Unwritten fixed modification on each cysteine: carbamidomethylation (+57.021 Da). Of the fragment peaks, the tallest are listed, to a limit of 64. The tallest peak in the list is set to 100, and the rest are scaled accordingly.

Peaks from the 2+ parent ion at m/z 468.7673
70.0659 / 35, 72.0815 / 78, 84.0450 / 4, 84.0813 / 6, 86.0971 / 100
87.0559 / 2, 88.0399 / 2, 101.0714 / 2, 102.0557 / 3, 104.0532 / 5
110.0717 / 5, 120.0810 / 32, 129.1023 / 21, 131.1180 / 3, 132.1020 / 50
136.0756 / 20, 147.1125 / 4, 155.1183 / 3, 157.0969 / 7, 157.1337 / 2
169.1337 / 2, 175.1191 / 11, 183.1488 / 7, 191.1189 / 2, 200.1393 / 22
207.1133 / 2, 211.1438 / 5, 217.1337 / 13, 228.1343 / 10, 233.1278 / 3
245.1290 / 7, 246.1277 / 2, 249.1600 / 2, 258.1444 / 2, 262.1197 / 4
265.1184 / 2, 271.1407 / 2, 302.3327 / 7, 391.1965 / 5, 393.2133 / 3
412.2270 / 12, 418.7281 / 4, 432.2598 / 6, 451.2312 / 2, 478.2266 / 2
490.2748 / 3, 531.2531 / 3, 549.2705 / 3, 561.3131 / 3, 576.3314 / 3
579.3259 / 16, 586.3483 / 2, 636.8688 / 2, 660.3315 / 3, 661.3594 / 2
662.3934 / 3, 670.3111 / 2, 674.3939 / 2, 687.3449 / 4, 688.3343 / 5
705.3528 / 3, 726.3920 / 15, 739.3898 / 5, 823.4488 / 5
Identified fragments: 70.0659 = imm P; 72.0815 = imm V; 86.0971 = imm L/I; 120.0810 = imm F; 175.1191 = y1; 183.1488 = a2; 211.1438 = b2; 217.1337 = int(PF-CO); 245.1290 = int(PF); 258.1444 = int(SVA); 412.2270 = y7++; 432.2598 = y4; 561.3131 = y5-H2O; 579.3259 = y5; 726.3920 = y6; 823.4488 = y7
Candidates:
1. LPFFSVAR [98%]
Modifications: none; Error: -3.0 ppm; Share of listed intensity explained: 57%; Bonds covered: 5 of 7; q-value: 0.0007; Protein: Vacuolar protein sorting/targeting protein VPS26 (QR46_4649, A0A132NMS1); Protein positions: 113-120; Observed mass: 935.520 Da; Residues whose order the peaks leave open: S5-A7

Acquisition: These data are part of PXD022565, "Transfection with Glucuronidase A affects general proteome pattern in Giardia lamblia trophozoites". Biological source: Giardia duodenalis assemblage B. Recorded for this sample: strain: WBC6; material: trophozoites; genotype: wild type (untransfected); medium: modified TYI-S-33. The peptides come from proteins digested with trypsin. Acquired on Q Exactive HF with HCD.